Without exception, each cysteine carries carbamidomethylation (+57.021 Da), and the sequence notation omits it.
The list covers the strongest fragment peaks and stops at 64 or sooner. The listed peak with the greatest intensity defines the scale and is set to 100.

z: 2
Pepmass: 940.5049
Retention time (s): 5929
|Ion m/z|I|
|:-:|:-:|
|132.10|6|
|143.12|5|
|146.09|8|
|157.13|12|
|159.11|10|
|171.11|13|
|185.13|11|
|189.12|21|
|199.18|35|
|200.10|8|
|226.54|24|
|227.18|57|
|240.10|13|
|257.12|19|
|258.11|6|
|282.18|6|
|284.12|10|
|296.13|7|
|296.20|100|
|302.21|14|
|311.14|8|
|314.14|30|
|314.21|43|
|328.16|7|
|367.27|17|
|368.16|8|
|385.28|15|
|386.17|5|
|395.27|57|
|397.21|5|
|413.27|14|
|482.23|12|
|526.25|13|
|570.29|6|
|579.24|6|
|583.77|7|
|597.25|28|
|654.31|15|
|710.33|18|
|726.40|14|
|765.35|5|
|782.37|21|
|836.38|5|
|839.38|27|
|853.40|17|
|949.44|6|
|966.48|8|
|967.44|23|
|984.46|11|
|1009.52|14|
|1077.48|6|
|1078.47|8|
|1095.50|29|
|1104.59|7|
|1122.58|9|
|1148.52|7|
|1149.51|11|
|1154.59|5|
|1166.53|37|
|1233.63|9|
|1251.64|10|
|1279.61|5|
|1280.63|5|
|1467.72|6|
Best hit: ILSVPTDPADLEQQALGL 99%
Modifications: none
Formula: C83H138N20O29
Calculated monoisotopic mass: 1878.9939 Da
Error: +0.7 ppm
Bond coverage: 9 of 17
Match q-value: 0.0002
From protein: Pyruvate kinase (FOMPIDRAFT_87594, S8EID1)
Residues: 524-541
Observed mass: 1878.995 Da
Order not shown by the fragments: P5-D7, P8-D10, L11-E12, Q13-A15
Matched peaks: 132.10 is y1, 189.12 is y2, 302.21 is y3, 1467.72 is y14, 227.18 is b2, 314.21 is b3, 413.27 is b4, 726.40 is b7, 1009.52 is b10, 1251.64 is b12, 171.11 is y2-18, 296.20 is b3-18, 395.27 is b4-18, 1104.59 is b11-18, 1233.63 is b12-18, 199.18 is a2, 385.28 is a4, 157.13 is internal-AL-28, 185.13 is internal-AL, 200.10 is internal-QA, 240.10 is internal-EQ-18, 257.12 is internal-QQ, 258.11 is internal-EQ, 284.12 is internal-DPA, 296.13 is internal-PTD-18, 314.14 is internal-PTD, 328.16 is internal-QQA, 368.16 is internal-EQQ-18, 386.17 is internal-EQQ, 397.21 is internal-PADL, 482.23 is internal-PTDPA, 526.25 is internal-PADLE, 597.25 is internal-PTDPAD, 654.31 is internal-PADLEQ

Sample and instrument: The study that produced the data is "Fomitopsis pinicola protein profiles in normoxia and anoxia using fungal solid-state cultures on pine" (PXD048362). The sample was prepared from Fomitopsis pinicola. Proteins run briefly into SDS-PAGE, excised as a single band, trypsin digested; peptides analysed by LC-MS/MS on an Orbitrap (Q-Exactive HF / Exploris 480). Digest: trypsin. Tandem mass spectra were obtained on Orbitrap Exploris 480.